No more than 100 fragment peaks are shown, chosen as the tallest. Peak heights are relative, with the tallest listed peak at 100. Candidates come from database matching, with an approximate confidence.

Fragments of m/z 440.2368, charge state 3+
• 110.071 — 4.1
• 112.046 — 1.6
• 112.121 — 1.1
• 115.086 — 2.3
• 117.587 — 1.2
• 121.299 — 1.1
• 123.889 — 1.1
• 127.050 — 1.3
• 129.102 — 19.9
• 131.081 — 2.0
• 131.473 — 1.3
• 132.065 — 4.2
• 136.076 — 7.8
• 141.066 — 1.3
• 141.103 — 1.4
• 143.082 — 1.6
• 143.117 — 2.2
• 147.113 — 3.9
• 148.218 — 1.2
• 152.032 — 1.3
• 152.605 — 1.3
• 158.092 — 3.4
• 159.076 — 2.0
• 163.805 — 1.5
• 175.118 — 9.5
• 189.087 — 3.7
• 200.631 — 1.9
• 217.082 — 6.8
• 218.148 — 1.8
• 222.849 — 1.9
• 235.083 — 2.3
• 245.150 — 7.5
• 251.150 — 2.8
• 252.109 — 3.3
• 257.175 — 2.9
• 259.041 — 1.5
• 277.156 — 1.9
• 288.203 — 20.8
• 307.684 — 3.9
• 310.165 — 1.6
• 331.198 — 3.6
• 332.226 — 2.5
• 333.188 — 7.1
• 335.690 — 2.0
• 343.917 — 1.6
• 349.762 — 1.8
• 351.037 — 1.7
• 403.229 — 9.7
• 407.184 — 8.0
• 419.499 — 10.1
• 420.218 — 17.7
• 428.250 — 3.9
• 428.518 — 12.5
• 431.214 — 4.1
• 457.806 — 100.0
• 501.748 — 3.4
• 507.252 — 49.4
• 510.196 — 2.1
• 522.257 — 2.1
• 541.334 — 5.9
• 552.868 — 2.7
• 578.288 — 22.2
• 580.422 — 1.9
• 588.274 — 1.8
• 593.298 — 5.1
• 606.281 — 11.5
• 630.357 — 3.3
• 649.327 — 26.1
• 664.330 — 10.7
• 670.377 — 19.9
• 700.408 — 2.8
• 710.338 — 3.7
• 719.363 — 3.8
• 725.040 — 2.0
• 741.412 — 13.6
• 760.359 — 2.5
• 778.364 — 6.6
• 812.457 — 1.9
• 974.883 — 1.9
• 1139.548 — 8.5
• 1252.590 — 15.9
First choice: KTTPIEAASSGTR [confident, 99%]
Chemical formula: C54H95N17O21; Calculated monoisotopic mass: 1317.6888 Da; Precursor mass error: -0.2 ppm; Bond coverage: 9 of 12; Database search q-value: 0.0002; Protein match: Hematopoietic lineage cell-specific protein (HCLS1, P14317); Organism: Homo sapiens; Precursor neutral mass: 1317.689 Da; Stretches of unproven order: K1-T3, G11-T12
What each peak is: 158.092: y(1)-NH3, 175.118: y(1), 331.198: b(3), 333.188: y(3), 335.690: b(6)++, 420.218: y(4), 428.250: b(4), 507.252: y(5), 541.334: b(5), 578.288: y(6), 649.327: y(7), 670.377: b(6), 741.412: b(7), 760.359: y(8)-H2O, 778.364: y(8), 812.457: b(8)

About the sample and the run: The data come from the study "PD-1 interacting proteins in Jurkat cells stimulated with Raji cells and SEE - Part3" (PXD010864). The sample originates from Homo sapiens. Conditions of this sample: strain: Jurkat T cells with Raji B cells; material: cell lysate; extract: Strep-Tactin affinity purification of PD-1 complexes. The protein sample was treated with trypsin for digestion. The experiment used Orbitrap Fusion Lumos as its mass spectrometer. Where isotope peaks gave a fragment's charge, it was converted to its singly charged m/z.